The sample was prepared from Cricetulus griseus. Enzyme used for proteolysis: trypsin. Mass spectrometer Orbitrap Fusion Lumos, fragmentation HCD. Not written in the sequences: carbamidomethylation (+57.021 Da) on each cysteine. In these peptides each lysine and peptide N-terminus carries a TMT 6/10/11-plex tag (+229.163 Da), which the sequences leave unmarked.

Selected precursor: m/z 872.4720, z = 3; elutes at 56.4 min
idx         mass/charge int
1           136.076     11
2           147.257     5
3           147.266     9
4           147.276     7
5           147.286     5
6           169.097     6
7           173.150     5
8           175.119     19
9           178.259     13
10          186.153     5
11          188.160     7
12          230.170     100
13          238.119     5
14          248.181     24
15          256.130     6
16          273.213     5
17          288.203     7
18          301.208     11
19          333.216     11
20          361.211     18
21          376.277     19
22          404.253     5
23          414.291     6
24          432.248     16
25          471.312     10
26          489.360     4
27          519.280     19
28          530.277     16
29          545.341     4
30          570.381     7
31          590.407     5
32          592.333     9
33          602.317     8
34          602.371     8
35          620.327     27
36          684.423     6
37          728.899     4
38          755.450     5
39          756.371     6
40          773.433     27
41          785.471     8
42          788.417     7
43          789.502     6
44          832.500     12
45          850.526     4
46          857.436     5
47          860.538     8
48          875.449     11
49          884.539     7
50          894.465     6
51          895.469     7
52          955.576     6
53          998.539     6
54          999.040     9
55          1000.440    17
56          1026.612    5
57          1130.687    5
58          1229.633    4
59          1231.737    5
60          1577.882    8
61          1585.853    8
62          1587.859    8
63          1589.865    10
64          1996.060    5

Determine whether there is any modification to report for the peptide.
The answer is no.

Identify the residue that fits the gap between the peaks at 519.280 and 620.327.
The difference is 101.047, which corresponds to threonine (T), residue mass 101.048.

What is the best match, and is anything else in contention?
MASTPASYGSTTTKPMGLLSR
Reliability: very high

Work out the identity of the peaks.
Y immonium at 136.076, y1 at 175.119, intact tag at 230.170, int(PAS-H2O) at 238.119, int(PAS) at 256.130, a1 at 333.216, b1 at 361.211, a2 at 404.253, b2 at 432.248, b3 at 519.280, y5 at 545.341, a4 at 592.333, b4-H2O at 602.317, b4 at 620.327, y7 at 773.433, b6 at 788.417, b7-H2O at 857.436, b7 at 875.449, y17^2+ at 998.539, y17^2+ M+1 at 999.040, y8 at 1130.687, y9 at 1231.737, y13 at 1577.882, y17 at 1996.060

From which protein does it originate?
Sec1 family domain-containing protein 1 (H671_5g15095, A0A061I230), residues 499 to 519; the same sequence is also encoded elsewhere (other genes: 2).

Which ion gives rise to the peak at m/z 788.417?
The m/z 788.417 peak is b6, meaning the first 6 residues (MASTPA), charge 1+.